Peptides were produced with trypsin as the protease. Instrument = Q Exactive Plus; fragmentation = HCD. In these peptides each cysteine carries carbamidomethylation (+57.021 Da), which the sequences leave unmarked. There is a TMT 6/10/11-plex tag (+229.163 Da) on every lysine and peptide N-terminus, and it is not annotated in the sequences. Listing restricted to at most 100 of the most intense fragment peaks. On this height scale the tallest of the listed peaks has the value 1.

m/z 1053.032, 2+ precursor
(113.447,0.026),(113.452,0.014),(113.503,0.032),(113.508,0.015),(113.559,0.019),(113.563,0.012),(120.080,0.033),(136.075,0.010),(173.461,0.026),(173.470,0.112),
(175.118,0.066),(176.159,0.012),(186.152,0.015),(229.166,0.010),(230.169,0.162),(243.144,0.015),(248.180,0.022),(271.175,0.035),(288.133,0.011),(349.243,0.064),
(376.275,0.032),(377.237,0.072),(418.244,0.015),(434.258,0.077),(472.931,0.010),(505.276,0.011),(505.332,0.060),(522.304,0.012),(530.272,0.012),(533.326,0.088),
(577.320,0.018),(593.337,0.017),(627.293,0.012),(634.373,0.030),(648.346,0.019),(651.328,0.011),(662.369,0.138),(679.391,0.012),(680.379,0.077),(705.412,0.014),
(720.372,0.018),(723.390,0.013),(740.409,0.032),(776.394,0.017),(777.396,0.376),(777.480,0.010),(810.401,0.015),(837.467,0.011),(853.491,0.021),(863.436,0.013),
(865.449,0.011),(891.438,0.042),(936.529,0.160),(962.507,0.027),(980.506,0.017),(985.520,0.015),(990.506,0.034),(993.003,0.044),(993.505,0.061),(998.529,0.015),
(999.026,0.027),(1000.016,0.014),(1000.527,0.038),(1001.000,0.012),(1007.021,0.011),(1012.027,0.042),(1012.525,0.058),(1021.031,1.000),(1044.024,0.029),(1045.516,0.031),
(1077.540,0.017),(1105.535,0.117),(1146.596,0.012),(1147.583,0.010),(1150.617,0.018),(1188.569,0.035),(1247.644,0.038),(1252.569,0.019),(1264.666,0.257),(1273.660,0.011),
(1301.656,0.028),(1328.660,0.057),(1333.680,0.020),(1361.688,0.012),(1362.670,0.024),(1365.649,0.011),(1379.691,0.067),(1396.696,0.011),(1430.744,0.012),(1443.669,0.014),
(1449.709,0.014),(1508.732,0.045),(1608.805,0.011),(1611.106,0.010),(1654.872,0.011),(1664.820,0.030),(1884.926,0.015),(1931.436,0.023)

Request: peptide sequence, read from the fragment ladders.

Precursor m/z 1053.032, charge 2+, neutral mass 2104.049 Da.

y series, read from the C-terminus, starting from water plus a proton (19.018):
y1 175.118: +156.100 = R
y ion 522.304: +347.186 = a gap, not read here
y ion 593.337: +71.033 = A
y ion 740.409: +147.072 = F
y ion 853.491: +113.082 = L/I
y ion 1000.527: +147.036 = M(+15.99)
y ion 1328.660: +328.133 = a gap, not read here
End of the y ladder to MH+: 776.40 = a gap, not read here

b series, N-terminal end first, starting from the mass of a proton (1.007):
b1 377.237: +376.230 = F with the terminal +229.16
b2 434.258: +57.021 = G
b3 533.326: +99.068 = V
b4 662.369: +129.043 = E
b5 777.396: +115.027 = tentatively D
b6 891.438: +114.042 = N
b7 990.506: +99.068 = V
b8 1105.535: +115.029 = D
b9 1252.569: +147.034 = M(+15.99)
b10 1365.649: +113.080 = L/I

The steps fix FGVE<115.027>NVDM(ox)LFA<347.186>R, where a mass stands for residues that they leave open. Each L may be isoleucine.

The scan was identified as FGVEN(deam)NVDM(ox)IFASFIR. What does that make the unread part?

Gap 115.027 -> N(deam) (115.027)
Gap 347.186 -> SFI (347.185)
Total: 2104.050 Da calculated, 2104.049 Da from the precursor.

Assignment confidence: 0.99
Ion assignments: 120.080 is immonium F | 175.118 is y1 | 230.169 is cleaved tag | 271.175 is y2-NH3 | 349.243 is a1 | 377.237 is b1 | 418.244 is y3-NH3 | 434.258 is b2 | 505.276 is y4-NH3 | 505.332 is a3 | 522.304 is y4 | 533.326 is b3 | 593.337 is y5 | 634.373 is a4 | 662.369 is b4 | 740.409 is y6 | 777.396 is b5 | 853.491 is y7 | 891.438 is b6 | 936.529 is y8-CH4SO | 962.507 is a7 | 990.506 is b7 | 1000.527 is y8 | 1021.031 is precursor-CH4SO++ | 1044.024 is precursor-H2O++ | 1077.540 is a8 | 1105.535 is b8 | 1150.617 is y10-CH4SO | 1188.569 is b9-CH4SO | 1252.569 is b9 | 1264.666 is y11-CH4SO | 1301.656 is b10-CH4SO | 1328.660 is y11 | 1365.649 is b10 | 1379.691 is y12-CH4SO | 1508.732 is y13-CH4SO | 1664.820 is y15-CH4SO